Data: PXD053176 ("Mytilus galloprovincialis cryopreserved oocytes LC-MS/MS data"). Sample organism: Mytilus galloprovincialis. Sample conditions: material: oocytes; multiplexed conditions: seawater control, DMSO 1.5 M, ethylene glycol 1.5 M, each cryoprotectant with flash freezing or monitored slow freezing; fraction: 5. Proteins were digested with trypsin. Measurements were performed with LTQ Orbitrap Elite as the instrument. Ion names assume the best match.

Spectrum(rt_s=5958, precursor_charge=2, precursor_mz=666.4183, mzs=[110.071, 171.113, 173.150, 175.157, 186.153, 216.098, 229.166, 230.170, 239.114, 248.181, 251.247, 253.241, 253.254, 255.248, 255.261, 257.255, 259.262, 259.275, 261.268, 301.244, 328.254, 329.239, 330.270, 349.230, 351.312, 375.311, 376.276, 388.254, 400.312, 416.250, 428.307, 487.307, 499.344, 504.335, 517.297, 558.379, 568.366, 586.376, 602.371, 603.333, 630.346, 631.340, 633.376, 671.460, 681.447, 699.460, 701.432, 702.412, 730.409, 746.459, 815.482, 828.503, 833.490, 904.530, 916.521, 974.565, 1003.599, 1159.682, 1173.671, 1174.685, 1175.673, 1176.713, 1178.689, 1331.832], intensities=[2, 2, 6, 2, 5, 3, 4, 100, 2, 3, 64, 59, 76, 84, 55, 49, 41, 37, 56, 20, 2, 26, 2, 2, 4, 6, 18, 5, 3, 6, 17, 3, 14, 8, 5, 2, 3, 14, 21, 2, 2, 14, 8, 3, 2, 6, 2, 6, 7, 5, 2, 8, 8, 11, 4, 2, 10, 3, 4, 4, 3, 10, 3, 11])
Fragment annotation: 376.276 y1 +K[+229.1629] | 504.335 y2 +Q | 633.376 y3 +E | 746.459 y4 +L | 833.490 y5 +S | 904.530 y6 +A | 1003.599 y7 +V | 329.239 b1 +[+229.1629]-V | 428.307 b2 +V | 499.344 b3 +A | 586.376 b4 +S | 699.460 b5 +L | 828.503 b6 +E | 487.307 y2-NH3 | 815.482 y5-H2O | 568.366 b4-H2O | 681.447 b5-H2O | 301.244 a1 | 400.312 a2 | 558.379 a4 | 671.460 a5 | 1331.832 parent | 230.170 intact tag
Leading candidate: [+229.1629]-VVASLEQK[+229.1629] (prob. 99%)
Modifications: a TMT 6/10/11-plex tag on the N-terminus and a TMT 6/10/11-plex tag on K8 | Molecular formula: C54[13C]8H108N12[15N]2O17 | Precursor error: -0.4 ppm | Matched intensity: 31% | Bonds covered: 7 of 7 | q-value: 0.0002 | Protein match: 14-3-3 protein gamma/eta (MGAL_10B084759, A0A8B6CDR3) | Position in protein: 63-70